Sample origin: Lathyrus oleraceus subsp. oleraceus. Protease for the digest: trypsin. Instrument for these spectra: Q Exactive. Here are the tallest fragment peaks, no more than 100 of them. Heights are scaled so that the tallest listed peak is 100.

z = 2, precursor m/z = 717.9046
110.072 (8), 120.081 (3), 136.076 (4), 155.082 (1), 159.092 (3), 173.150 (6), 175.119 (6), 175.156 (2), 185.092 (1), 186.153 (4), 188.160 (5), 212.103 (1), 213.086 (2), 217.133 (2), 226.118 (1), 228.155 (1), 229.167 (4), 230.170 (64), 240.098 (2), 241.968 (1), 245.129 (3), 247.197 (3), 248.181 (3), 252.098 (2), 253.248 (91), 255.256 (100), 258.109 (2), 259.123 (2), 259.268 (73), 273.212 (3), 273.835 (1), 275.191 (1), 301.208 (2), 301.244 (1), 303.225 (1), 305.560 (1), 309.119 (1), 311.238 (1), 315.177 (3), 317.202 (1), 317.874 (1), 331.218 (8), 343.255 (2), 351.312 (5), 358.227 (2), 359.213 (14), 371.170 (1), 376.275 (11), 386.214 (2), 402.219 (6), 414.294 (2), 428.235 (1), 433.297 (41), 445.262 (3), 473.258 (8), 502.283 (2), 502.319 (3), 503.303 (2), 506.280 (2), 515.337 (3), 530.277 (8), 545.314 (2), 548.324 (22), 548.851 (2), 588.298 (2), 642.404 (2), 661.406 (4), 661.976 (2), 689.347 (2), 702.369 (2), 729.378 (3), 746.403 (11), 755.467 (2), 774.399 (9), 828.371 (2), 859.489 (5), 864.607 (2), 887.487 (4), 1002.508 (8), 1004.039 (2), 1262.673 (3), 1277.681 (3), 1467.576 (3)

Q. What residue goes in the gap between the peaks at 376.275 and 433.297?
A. The match is glycine (G): gap 57.022, residue mass 57.021.

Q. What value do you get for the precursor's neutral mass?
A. 1433.795 Da; that is (m/z − 1.00728) times 2.

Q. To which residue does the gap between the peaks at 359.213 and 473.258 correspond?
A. The gap equals 114.045 and corresponds to asparagine (N), which has a residue mass of 114.043.

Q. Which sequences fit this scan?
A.
1. [TMT6plex]-ENGPFIN[Deamidated]GK[TMT6plex] [firm, 99%]

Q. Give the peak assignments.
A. [(376.275, "y1"), (433.297, "y2"), (548.324, "y3"), (661.406, "y4"), (359.213, "b1"), (473.258, "b2"), (530.277, "b3"), (774.399, "b5"), (887.487, "b6"), (1002.508, "b7"), (331.218, "a1"), (445.262, "a2"), (502.283, "a3"), (746.403, "a5"), (859.489, "a6"), (120.081, "Imm-F"), (230.170, "cleaved tag")]

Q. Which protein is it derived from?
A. Glutathione S-transferase dhar3 (KIW84_053562, A0A9D4WTA4, Pisum sativum), residues 188 to 196.

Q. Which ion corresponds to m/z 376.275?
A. For m/z 376.275, the assignment is y1: the last residue (K), charge 1+.